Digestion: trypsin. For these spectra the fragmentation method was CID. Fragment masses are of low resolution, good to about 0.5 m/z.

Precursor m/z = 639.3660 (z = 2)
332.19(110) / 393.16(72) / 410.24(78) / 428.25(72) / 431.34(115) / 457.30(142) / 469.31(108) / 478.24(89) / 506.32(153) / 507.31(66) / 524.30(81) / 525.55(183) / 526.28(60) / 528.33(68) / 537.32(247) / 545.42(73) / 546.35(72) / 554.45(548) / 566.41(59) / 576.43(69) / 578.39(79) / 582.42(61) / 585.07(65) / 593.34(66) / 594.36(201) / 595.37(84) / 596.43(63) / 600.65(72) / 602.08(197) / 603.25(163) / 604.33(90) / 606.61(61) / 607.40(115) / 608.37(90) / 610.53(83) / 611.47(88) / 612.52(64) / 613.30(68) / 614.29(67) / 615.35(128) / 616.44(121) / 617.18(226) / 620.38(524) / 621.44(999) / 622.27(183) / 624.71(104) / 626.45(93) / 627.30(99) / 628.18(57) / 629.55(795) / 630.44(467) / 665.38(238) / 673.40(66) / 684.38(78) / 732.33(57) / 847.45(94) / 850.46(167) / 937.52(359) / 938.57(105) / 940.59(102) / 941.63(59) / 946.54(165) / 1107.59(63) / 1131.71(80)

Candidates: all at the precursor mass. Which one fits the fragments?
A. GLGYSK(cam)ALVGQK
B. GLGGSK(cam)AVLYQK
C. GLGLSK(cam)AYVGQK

Candidate C, GLGLSK(cam)AYVGQK. Matched b and y ions stand at 12 for A, 7 for B and 18 for C.

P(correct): 90%
Fragment ions: 332.19 is y3, 410.24 is b5-H2O, 428.25 is b5, 431.34 is y4, 469.31 is y8²⁺, 554.45 is y10²⁺, 594.36 is y5, 613.30 is b6, 665.38 is y6, 684.38 is b7, 847.45 is b8, 850.46 is y7, 937.52 is y8, 938.57 is y8+i, 946.54 is b9, 1107.59 is y10, 1131.71 is b11